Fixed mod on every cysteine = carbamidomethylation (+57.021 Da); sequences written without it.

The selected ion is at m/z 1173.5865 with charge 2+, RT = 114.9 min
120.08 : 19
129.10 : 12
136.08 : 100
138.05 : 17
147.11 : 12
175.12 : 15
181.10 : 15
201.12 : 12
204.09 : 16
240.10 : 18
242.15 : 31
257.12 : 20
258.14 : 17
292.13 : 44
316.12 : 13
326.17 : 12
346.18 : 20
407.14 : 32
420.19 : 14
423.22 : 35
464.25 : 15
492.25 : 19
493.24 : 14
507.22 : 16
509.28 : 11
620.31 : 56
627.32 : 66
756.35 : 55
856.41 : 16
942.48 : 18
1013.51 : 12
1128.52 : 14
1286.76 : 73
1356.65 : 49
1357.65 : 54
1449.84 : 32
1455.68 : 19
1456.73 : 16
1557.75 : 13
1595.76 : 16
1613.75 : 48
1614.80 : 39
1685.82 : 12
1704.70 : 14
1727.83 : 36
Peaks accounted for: 147.11 y1 +K; 423.22 y3 +FE; 627.32 y5 +GF; 756.35 y6 +E; 1013.51 y9 +ASV; 1128.52 y10 +D; 1356.65 y12 +LD; 1455.68 y13 +V; 1613.75 y15 +GT; 201.12 b2 +IS; 492.25 b4 +YQ; 620.31 b5 +Q; 129.10 y1-H2O; 258.14 y2-H2O; 1595.76 y15-H2O; 346.18 b3-H2O; 464.25 a4; 242.15 int(QL); 257.12 int(QQ); 292.13 int(YQ); 420.19 int(YQQ); 507.22 int(SYQQ); 120.08 immonium F; 136.08 immonium Y; 1357.65 y12 iso1
Putative IDs: {"ISYQQLGTVLDDASVEGFFEK": 0.90}
Molecular formula: C106H160N24O36; Monoisotopic mass: 2345.1427 Da; Precursor mass error: +6.7 ppm; Matched intensity: 64%; Bonds covered: 12 of 20; Precursor neutral mass: 2345.158 Da; Residues whose order the peaks leave open: I1-S2, Y3-Q4, G7-T8, L10-D11, A13-V15, G17-F18, F19-E20

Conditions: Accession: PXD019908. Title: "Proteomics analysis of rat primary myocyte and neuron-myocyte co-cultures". organism=Rattus norvegicus. Experimental condition: material: neonatal cardiomyocyte and sympathetic neuron co-culture cells; treatment: co-culture with sympathetic stellate neurons. Digest: trypsin. MS/MS acquired on Q Exactive.